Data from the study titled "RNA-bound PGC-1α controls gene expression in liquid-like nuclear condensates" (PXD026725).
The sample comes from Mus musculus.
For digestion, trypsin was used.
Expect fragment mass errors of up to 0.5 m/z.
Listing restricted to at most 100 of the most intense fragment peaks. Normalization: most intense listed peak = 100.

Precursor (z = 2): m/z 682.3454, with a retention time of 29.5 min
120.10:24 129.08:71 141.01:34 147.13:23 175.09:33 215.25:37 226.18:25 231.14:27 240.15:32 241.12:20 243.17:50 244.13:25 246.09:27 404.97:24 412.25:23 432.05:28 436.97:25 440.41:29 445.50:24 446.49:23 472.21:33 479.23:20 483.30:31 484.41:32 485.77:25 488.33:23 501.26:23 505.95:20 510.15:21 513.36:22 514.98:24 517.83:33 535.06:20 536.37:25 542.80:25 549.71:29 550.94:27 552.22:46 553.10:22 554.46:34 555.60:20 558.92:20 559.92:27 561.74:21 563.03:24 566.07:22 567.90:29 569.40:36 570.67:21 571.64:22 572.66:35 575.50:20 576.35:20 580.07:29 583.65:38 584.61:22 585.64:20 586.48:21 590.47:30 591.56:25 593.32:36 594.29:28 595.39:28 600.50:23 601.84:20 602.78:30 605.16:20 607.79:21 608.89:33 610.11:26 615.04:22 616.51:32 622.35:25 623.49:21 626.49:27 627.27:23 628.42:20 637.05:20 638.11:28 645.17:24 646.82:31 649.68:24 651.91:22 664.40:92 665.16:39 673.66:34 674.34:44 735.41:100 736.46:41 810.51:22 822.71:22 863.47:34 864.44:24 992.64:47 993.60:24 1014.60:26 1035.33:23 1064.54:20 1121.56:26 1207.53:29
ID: IEEEKAAFAEAR
Assignment confidence: 50%
Competing matches: LEEEKAAFAEAR [50%]
I/L variants: identical fragment masses.
Fragment assignments under the best match: 120.10 (immonium F); 175.09 (y1); 215.25 (a2); 243.17 (b2); 246.09 (y2); 483.30 (b4-H2O); 501.26 (b4); 576.35 (y5-NH3); 593.32 (y5); 664.40 (y6); 673.66 (prec-H2O^2); 735.41 (y7); 736.46 (y7 13C); 863.47 (y8); 864.44 (y8 13C); 992.64 (y9); 993.60 (y9 13C); 1121.56 (y10)